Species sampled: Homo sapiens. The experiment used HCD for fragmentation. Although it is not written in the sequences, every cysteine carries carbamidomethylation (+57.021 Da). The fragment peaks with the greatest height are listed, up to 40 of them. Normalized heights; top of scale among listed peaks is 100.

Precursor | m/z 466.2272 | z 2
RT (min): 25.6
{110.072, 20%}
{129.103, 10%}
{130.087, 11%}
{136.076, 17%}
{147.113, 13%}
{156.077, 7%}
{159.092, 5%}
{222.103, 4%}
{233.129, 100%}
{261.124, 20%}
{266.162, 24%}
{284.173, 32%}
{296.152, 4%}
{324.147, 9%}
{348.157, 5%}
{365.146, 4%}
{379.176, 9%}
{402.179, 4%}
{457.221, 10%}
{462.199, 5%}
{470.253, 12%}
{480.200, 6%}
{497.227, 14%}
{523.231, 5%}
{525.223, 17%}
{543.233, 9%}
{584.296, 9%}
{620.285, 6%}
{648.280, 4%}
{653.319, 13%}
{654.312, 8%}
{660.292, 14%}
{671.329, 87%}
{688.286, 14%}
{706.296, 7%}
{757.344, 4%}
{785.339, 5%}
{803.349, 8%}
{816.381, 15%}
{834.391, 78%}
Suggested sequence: PYSNWHK (99%)
Modifications: none
Molecular formula: C44H58N12O11
Mass error: +5.4 ppm
Explained intensity: 83%
Bond coverage: 6 of 6
Species: Homo sapiens
Observed mass: 930.440 Da
Fragment ions: 110.072: immonium H; 129.103: y1-H2O; 130.087: y1-NH3; 136.076: immonium Y; 147.113: y1; 159.092: immonium W; 233.129: a2; 261.124: b2; 266.162: y2-H2O; 284.173: y2; 296.152: int WH-CO; 324.147: int WH; 348.157: b3; 365.146: int YSN; 457.221: prec-H2O++; 462.199: b4; 470.253: y3; 525.223: int SNWH; 584.296: y4; 620.285: a5; 648.280: b5; 653.319: y5-H2O; 671.329: y5; 757.344: a6; 785.339: b6; 816.381: y6-H2O; 834.391: y6